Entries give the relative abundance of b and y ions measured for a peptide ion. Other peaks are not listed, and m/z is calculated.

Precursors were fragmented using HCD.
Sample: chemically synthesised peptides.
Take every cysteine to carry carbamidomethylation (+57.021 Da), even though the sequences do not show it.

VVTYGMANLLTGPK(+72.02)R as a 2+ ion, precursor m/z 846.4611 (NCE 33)
175.119 = 17 (y1)
199.144 = 37 (b2)
300.192 = 24 (b3)
472.288 = 15 (y3)
520.277 = 3 (b5)
529.309 = 62 (y4)
630.357 = 65 (y5)
651.317 = 3 (b6)
743.441 = 57 (y6)
856.525 = 30 (y7)
970.568 = 63 (y8)
1041.605 = 72 (y9)
1172.646 = 37 (y10)
1229.667 = 100 (y11)
1317.687 = 4 (b13)
1392.730 = 37 (y12)
1493.778 = 47 (y13)

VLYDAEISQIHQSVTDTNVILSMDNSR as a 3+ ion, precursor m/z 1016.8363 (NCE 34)
175.119 = 17 (y1)
213.160 = 61 (b2)
262.151 = 5 (y2)
376.194 = 52 (y3)
376.223 = 4 (b3)
491.221 = 16 (y4)
491.250 = 4 (b4)
562.287 = 5 (b5)
622.261 = 19 (y5)
691.330 = 8 (b6)
709.293 = 79 (y6)
804.414 = 7 (b7)
822.377 = 100 (y7)
935.461 = 92 (y8)
950.968 = 5 (b17^2)
958.960 = 9 (y17^2)
1007.989 = 3 (b18^2)
1034.530 = 21 (y9)
1057.524 = 6 (b19^2)
1123.047 = 7 (y20^2)
1148.573 = 17 (y10)
1179.589 = 7 (y21^2)
1244.111 = 6 (y22^2)
1249.620 = 31 (y11)
1337.143 = 5 (y24^2)
1337.157 = 5 (b24^2)
1364.647 = 19 (y12)
1397.706 = 5 (b12)
1418.675 = 14 (y25^2)
1465.695 = 30 (y13)
1484.738 = 4 (b13)
1564.764 = 9 (y14)
1583.806 = 5 (b14)
1651.796 = 25 (y15)
1779.854 = 11 (y16)
1916.913 = 9 (y17)

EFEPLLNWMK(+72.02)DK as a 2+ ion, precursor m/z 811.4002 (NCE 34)
147.113 = 9 (y1)
262.140 = 17 (y2)
277.118 = 34 (b2)
406.161 = 4 (b3)
462.256 = 50 (y3)
503.214 = 2 (b4)
593.296 = 44 (y4)
608.823 = 24 (y9^2)
738.347 = 4 (b11^2)
779.376 = 44 (y5)
893.419 = 74 (y6)
1006.503 = 66 (y7)
1119.587 = 27 (y8)
1216.639 = 100 (y9)
1345.682 = 6 (y10)

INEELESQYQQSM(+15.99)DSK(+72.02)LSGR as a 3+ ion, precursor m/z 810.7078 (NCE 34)
175.119 = 100 (y1)
228.134 = 63 (b2)
232.140 = 55 (y2)
319.172 = 99 (y3)
357.177 = 50 (b3)
432.257 = 62 (y4)
486.219 = 53 (b4)
599.304 = 15 (b5)
632.373 = 37 (y5)
719.405 = 61 (y6)
728.346 = 21 (b6)
834.432 = 74 (y7)
943.437 = 25 (b8)
981.467 = 39 (y8)
1068.499 = 84 (y9)
1196.558 = 51 (y10)
1324.616 = 15 (y11)

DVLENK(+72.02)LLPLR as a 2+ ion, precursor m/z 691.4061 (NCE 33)
175.119 = 51 (y1)
215.103 = 35 (b2)
288.203 = 15 (y2)
328.187 = 11 (b3)
385.256 = 100 (y3)
498.340 = 44 (y4)
611.424 = 36 (y5)
771.388 = 11 (b6)
811.540 = 13 (y6)
925.583 = 55 (y7)
1054.625 = 49 (y8)
1167.710 = 28 (y9)

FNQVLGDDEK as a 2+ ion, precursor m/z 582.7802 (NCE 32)
147.113 = 65 (y1)
262.119 = 62 (b2)
276.155 = 23 (y2)
282.119 = 3 (y5^2)
338.661 = 4 (y6^2)
390.177 = 53 (b3)
391.182 = 25 (y3)
489.246 = 9 (b4)
506.209 = 13 (y4)
563.231 = 86 (y5)
602.330 = 4 (b5)
659.351 = 13 (b6)
676.315 = 100 (y6)
775.383 = 45 (y7)
903.442 = 23 (y8)
1017.485 = 13 (y9)

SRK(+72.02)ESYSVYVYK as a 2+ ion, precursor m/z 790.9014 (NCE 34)
147.113 = 37 (y1)
244.140 = 3 (b2)
310.176 = 82 (y2)
409.245 = 19 (y3)
412.201 = 1 (b6^2)
444.257 = 1 (b3)
455.717 = 10 (b7^2)
505.251 = 11 (b8^2)
572.308 = 14 (y4)
573.299 = 8 (b4)
586.783 = 8 (b9^2)
636.317 = 1 (b10^2)
660.331 = 5 (b5)
671.376 = 2 (y5)
747.385 = 7 (y11^2)
758.408 = 3 (y6)
823.394 = 8 (b6)
910.427 = 24 (b7)
1008.504 = 5 (y8)
1009.495 = 98 (b8)
1137.546 = 3 (y9)
1172.558 = 100 (b9)
1271.627 = 71 (b10)
1337.662 = 3 (y10)
1434.690 = 20 (b11)

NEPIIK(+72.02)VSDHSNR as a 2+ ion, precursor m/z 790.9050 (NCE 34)
175.119 = 14 (y1)
244.093 = 28 (b2)
289.162 = 4 (y2)
341.146 = 31 (b3)
376.194 = 11 (y3)
454.230 = 16 (b4)
507.752 = 7 (y8^2)
513.253 = 66 (y4)
564.294 = 16 (y9^2)
567.314 = 5 (b5)
620.836 = 4 (y10^2)
628.280 = 9 (y5)
669.362 = 68 (y11^2)
715.312 = 68 (y6)
767.430 = 5 (b6)
814.380 = 73 (y7)
1014.496 = 100 (y8)
1127.580 = 95 (y9)
1240.664 = 14 (y10)
1337.717 = 60 (y11)

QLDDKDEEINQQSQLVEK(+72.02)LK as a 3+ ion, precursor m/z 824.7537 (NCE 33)
147.113 = 100 (y1)
242.150 = 43 (b2)
260.197 = 17 (y2)
357.177 = 18 (b3)
460.313 = 28 (y3)
589.356 = 36 (y4)
664.802 = 20 (b11^2)
688.424 = 59 (y5)
801.508 = 47 (y6)
973.411 = 22 (b8)
1016.599 = 87 (y8)

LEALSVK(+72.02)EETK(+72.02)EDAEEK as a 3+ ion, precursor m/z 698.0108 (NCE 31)
147.113 = 44 (y1)
243.134 = 100 (b2)
276.155 = 36 (y2)
314.171 = 80 (b3)
405.198 = 15 (y3)
407.239 = 9 (b7^2)
427.255 = 26 (b4)
460.714 = 9 (y7^2)
476.235 = 31 (y4)
511.238 = 15 (y8^2)
514.287 = 15 (b5)
591.262 = 60 (y5)
613.356 = 20 (b6)
720.305 = 92 (y6)
740.339 = 35 (y11^2)
751.385 = 1 (b12^2)
813.472 = 8 (b7)
844.417 = 1 (b14^2)
920.421 = 48 (y7)
942.514 = 4 (b8)
1021.468 = 52 (y8)
1071.557 = 8 (b9)
1150.511 = 32 (y9)
1172.604 = 1 (b10)
1279.554 = 38 (y10)
1372.721 = 1 (b11)
1479.670 = 7 (y11)
1578.738 = 1 (y12)

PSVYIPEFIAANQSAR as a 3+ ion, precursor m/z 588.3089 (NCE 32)
175.119 = 30 (y1)
185.092 = 6 (b2)
231.127 = 1 (y4^2)
246.156 = 12 (y2)
284.160 = 17 (b3)
288.148 = 6 (y5^2)
323.667 = 1 (y6^2)
333.188 = 22 (y3)
359.186 = 4 (y7^2)
415.728 = 3 (y8^2)
447.224 = 33 (b4)
461.247 = 15 (y4)
560.308 = 47 (b5)
575.290 = 55 (y5)
602.309 = 8 (y11^2)
646.327 = 61 (y6)
657.361 = 3 (b6)
717.364 = 100 (y7)
786.403 = 36 (b7)
830.448 = 23 (y8)
933.472 = 21 (b8)
977.516 = 11 (y9)
1046.556 = 2 (b9)
1106.559 = 1 (y10)
1117.593 = 1 (b10)

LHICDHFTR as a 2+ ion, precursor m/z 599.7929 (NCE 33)
175.119 = 21 (y1)
251.150 = 98 (b2)
276.167 = 3 (y2)
364.234 = 17 (b3)
418.179 = 3 (y6^2)
423.235 = 4 (y3)
474.721 = 6 (y7^2)
524.265 = 1 (b4)
543.251 = 48 (y8^2)
560.294 = 43 (y4)
639.292 = 3 (b5)
675.321 = 9 (y5)
776.351 = 1 (b6)
835.352 = 65 (y6)
923.419 = 1 (b7)
948.436 = 100 (y7)
1085.495 = 3 (y8)